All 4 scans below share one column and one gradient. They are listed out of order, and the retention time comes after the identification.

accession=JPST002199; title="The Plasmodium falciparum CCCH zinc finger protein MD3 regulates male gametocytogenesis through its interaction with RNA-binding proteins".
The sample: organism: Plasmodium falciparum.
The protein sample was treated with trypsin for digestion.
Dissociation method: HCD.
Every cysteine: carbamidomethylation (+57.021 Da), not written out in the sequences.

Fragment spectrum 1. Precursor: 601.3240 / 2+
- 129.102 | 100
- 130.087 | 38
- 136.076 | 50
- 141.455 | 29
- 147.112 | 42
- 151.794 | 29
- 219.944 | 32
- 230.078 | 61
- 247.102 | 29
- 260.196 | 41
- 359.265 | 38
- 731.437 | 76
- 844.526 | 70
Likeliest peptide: DNQLTDGVVIK 0.99
Peak annotations: {"y1": 147.112, "y2": 260.196, "y3": 359.265, "y7": 731.437, "y8": 844.526, "b2": 230.078, "y1-H2O": 129.102, "y1-NH3": 130.087}
Recorded at 28.4 min

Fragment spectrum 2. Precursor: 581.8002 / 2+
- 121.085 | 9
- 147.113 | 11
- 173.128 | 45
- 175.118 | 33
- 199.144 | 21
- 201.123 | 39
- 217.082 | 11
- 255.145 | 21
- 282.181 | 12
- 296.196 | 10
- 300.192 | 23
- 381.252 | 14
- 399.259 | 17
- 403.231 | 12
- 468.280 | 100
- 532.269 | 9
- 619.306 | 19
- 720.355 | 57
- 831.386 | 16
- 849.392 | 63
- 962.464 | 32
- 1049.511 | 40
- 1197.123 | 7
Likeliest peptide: ISIETSEIDR 0.99
Peak annotations: {"y1": 175.118, "y3": 403.231, "y4": 532.269, "y5": 619.306, "y6": 720.355, "y7": 849.392, "y8": 962.464, "y9": 1049.511, "b2": 201.123, "y7-H2O": 831.386, "b3-H2O": 296.196, "a2": 173.128, "internal SE": 217.082}
Recorded at 26.1 min

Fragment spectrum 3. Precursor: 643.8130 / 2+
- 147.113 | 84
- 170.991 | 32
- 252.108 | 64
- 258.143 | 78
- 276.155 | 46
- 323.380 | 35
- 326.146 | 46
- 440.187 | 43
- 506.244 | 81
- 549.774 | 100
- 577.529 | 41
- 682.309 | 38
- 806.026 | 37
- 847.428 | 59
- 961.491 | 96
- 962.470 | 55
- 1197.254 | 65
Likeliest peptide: STHNLEVTEEK 0.99
Peak annotations: {"y1": 147.113, "y2": 276.155, "y4": 506.244, "y8": 961.491, "y9++": 549.774, "b3": 326.146, "b4": 440.187, "b6": 682.309, "y2-H2O": 258.143, "internal HN": 252.108}
Recorded at 16.6 min

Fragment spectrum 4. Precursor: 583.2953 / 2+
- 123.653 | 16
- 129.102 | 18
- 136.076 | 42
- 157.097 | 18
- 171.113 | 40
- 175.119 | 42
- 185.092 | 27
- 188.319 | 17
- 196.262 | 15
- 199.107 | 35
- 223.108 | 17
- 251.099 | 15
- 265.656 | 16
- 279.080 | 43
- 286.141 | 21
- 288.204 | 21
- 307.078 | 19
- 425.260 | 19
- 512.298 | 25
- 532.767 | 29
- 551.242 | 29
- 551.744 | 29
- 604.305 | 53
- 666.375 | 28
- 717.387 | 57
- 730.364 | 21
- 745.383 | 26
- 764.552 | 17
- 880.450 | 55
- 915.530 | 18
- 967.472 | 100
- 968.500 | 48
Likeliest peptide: TPSYINDTVR 0.99
Peak annotations: {"y1": 175.119, "y5": 604.305, "y6": 717.387, "y7": 880.450, "y8": 967.472, "y9++": 532.767, "b2": 199.107, "b3": 286.141, "a2": 171.113, "internal PS-CO": 157.097, "internal PS": 185.092, "imm. Y": 136.076}
Recorded at 23.2 min